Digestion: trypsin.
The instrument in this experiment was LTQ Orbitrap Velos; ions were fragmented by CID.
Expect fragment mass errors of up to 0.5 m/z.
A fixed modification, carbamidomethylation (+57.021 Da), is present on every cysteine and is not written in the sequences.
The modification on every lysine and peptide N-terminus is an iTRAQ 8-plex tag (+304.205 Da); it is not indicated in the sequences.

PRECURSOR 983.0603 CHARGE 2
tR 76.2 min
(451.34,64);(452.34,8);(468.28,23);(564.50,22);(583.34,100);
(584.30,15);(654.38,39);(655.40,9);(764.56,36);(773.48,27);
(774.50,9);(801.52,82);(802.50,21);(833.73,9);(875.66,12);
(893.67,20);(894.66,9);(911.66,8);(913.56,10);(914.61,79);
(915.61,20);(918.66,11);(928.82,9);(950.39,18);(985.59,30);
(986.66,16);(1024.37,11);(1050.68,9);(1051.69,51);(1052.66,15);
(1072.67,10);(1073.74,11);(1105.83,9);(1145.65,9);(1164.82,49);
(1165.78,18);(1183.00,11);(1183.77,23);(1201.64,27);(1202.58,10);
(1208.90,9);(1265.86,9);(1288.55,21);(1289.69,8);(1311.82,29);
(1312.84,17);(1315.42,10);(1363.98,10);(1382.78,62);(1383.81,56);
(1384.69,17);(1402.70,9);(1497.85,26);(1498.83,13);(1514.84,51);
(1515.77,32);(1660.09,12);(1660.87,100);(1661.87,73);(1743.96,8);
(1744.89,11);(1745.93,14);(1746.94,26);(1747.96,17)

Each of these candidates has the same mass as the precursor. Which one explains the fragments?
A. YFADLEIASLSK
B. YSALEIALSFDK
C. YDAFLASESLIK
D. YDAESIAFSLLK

C, sequence YDAFLASESLIK. Matched fragment ions of the b and y series: 9 for A, 7 for B, 19 for C and 14 for D.

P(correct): 99%
Assignments: {"y1": 451.34, "y2": 564.50, "y4": 764.56, "y5": 893.67, "y7": 1051.69, "y8": 1164.82, "y9": 1311.82, "y10": 1382.78, "y11": 1497.85, "b1": 468.28, "b2": 583.34, "b3": 654.38, "b4": 801.52, "b5": 914.61, "b6": 985.59, "b7": 1072.67, "b8": 1201.64, "b9": 1288.55, "b11": 1514.84, "y5-H2O": 875.66, "a4": 773.48, "y1 M+1": 452.34, "b2 M+1": 584.30, "b3 M+1": 655.40, "b4 M+1": 802.50, "y5 M+1": 894.66, "b5 M+1": 915.61, "b6 M+1": 986.66, "y7 M+1": 1052.66, "y8 M+1": 1165.78, "b8 M+1": 1202.58, "b9 M+1": 1289.69, "y9 M+1": 1312.84, "y10 M+1": 1383.81, "y11 M+1": 1498.83, "b11 M+1": 1515.77}